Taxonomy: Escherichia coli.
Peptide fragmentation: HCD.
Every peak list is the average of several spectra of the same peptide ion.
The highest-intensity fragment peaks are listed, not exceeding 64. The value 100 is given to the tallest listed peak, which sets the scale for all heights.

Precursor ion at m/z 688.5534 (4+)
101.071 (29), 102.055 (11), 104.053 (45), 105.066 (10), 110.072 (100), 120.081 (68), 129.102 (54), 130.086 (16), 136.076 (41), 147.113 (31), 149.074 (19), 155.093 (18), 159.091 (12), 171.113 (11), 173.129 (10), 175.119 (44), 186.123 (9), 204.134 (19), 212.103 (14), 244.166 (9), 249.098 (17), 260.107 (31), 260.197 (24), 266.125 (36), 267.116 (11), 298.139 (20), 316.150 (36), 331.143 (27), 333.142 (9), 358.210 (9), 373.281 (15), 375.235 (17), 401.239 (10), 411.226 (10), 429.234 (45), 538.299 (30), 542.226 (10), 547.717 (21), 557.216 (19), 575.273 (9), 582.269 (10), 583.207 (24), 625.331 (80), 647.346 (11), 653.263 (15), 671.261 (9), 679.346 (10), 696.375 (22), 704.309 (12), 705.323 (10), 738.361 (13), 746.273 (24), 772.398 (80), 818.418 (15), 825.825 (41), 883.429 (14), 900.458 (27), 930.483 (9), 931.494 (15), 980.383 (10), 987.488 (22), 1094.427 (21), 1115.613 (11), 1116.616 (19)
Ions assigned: H immonium (110.072); y6 (772.398); y5 (625.331); F immonium (120.081); y1 (175.119); Y immonium (136.076); b2 (266.125); int(DLS) (316.150); y4 (538.299); Q immonium (101.071); y7 (900.458); b5 (583.207); b6 (746.273); y8 (987.488); b9²⁺ (547.717); b9 (1094.427); int(DLS-H2O) (298.139); y3 (375.235); b2-NH3 (249.098); y7-NH3 (883.429); int(NP) (212.103); E immonium (102.055); b8 (980.383); y3-NH3 (358.210)
Peptide: HQSDDYPHNPN(deam)TEDLSQFSYTVR
Confidence: 95%
Modified residues: deamidation on N11
Intensity explained: 53%
Bonds covered: 12 of 22
Protein match: Uncharacterized sulfatase YdeN (ydeN, P77318)
Location: 464-486
Species: Escherichia coli